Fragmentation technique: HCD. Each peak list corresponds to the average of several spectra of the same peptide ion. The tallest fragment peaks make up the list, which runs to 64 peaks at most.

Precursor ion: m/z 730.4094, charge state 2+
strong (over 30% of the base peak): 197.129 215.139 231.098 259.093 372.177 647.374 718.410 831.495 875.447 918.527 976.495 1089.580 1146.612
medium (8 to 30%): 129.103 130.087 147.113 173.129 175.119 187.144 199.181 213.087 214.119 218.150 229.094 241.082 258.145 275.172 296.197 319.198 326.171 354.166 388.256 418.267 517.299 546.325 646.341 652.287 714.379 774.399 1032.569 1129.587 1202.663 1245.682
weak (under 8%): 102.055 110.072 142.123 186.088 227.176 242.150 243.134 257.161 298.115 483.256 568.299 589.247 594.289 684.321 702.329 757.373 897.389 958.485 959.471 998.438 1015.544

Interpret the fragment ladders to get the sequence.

For the precursor at m/z 730.4094 in charge state 2+, the neutral mass is 1458.804 Da.

y ladder (C-terminus first), start = water + proton (19.018):
y1 147.113: +128.095 = K
y2 218.150: +71.037 = A
y3 319.198: +101.048 = T
y4 418.267: +99.069 = V
y? 546.325: +128.058 = maybe Q, or A + G; order not shown
y? 647.374: +101.049 = T
y? 718.410: +71.036 = A
y? 831.495: +113.085 = L/I
y? 918.527: +87.032 = S
y? 1032.569: +114.042 = N
y? 1146.612: +114.043 = N
y? 1245.682: +99.070 = V
Gap between the last y ion and the whole peptide (MH+): 214.13 = maybe L/I + T; order not shown

Sequence with mass gaps: [214.13]VNNSLAT[128.058]VTAK. I and L are not distinguished.

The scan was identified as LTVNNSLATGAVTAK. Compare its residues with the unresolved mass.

- LT: calculated 214.132, observed 214.13
- GA: calculated 128.059, observed 128.058
Peptide mass: 1458.804 Da (calculated).

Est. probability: 99%
Peak labels: 718.410 = y8; 215.139 = b2; 1146.612 = y12; 831.495 = y9; 647.374 = y7; 918.527 = y10; 197.129 = b2-H2O; 319.198 = y3; 187.144 = a2; 1032.569 = y11; 147.113 = y1; 546.325 = y6; 296.197 = b3-H2O; 129.103 = y1-H2O; 418.267 = y4; 1245.682 = y13; 218.150 = y2; 1129.587 = y12-NH3; 130.087 = y1-NH3; 1015.544 = y11-NH3